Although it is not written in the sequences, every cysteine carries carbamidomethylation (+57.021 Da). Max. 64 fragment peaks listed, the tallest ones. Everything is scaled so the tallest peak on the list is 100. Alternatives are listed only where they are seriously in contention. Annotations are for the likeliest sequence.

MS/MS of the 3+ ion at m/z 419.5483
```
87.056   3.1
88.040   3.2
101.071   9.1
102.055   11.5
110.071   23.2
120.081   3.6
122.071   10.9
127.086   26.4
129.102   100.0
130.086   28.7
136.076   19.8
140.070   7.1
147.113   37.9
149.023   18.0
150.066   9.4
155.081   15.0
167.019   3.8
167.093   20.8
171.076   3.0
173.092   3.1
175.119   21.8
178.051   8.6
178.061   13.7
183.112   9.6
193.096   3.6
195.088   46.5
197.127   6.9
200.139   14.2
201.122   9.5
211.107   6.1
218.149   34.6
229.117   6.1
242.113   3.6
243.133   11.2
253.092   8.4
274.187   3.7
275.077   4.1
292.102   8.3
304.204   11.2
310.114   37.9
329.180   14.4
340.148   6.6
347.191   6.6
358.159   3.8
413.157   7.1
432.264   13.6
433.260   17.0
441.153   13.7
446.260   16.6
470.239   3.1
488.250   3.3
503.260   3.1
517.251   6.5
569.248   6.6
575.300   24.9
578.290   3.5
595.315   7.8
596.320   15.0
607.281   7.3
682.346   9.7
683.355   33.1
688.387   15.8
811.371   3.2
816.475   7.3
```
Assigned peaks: 147.11 [y1 +K] | 218.15 [y2 +A] | 347.19 [y3 +E] | 446.26 [y4 +V] | 575.30 [y5 +E] | 688.39 [y6 +I] | 816.48 [y7 +K] | 195.09 [b2 +GH] | 310.11 [b3 +D] | 441.15 [b4 +M] | 569.25 [b5 +K] | 811.37 [b7 +IE] | 129.10 [y1-H2O] | 130.09 [y1-NH3] | 200.14 [y2-H2O] | 201.12 [y2-NH3] | 329.18 [y3-H2O] | 292.10 [b3-H2O] | 167.09 [a2] | 413.16 [a4] | 211.11 [internal EV-H2O] | 229.12 [internal EV] | 243.13 [internal IE] | 253.09 [internal HD] | 340.15 [internal EVE-H2O] | 358.16 [internal EVE] | 488.25 [internal DMKI] | 88.04 [imm D] | 102.06 [imm E] | 110.07 [imm H]
Top candidate: GHDMKIEVEAK [99%]
Mods: none; Formula: C53H89N15O18S; Matched intensity: 61%; Backbone bonds with an ion: 9 of 10

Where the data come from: The digesting enzyme was trypsin. The instrument used was Q Exactive Plus.